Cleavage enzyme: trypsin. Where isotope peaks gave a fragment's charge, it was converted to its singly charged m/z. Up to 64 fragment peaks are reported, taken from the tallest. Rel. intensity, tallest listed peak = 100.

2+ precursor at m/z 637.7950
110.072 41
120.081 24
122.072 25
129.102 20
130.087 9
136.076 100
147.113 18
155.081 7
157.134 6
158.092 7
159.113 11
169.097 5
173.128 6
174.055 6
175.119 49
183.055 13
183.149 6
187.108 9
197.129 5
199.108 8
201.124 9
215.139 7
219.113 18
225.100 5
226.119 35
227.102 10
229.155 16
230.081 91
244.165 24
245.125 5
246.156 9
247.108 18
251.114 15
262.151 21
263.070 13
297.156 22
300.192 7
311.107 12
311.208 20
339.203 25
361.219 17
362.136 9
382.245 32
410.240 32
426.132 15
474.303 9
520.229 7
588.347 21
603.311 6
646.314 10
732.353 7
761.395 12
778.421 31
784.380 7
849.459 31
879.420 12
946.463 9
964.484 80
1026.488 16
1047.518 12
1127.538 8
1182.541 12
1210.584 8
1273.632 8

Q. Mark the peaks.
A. 175.119 [y1 +R] | 262.151 [y2 +S] | 361.219 [y3 +V] | 474.303 [y4 +L] | 588.347 [y5 +N] | 778.421 [y6 +W(+3.99)] | 849.459 [y7 +A] | 964.484 [y8 +D] | 311.107 [b2 +YM(+15.99)] | 426.132 [b3 +D] | 158.092 [y1-NH3] | 245.125 [y2-NH3] | 761.395 [y6-NH3] | 1047.518 [y9-CH4SO] | 247.108 [b2-CH4SO] | 362.136 [b3-CH4SO] | 300.192 [internal LVS] | 136.076 [immonium Y]

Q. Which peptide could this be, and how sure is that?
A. YM(+15.99)DAW(+3.99)NLVSR (prob. 0.90)

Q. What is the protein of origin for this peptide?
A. Mitochondrial import inner membrane translocase subunit (LOC118273167, A0A9R0D9X2, Spodoptera frugiperda), residues 68 to 77; it is shared, with other genes numbering 2.

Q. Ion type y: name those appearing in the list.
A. y1, y2, y3, y4, y5, y6, y7 and y8.

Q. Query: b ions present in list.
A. b2 and b3.

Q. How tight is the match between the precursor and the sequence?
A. The computed m/z is 637.7953; the error is therefore -0.5 ppm.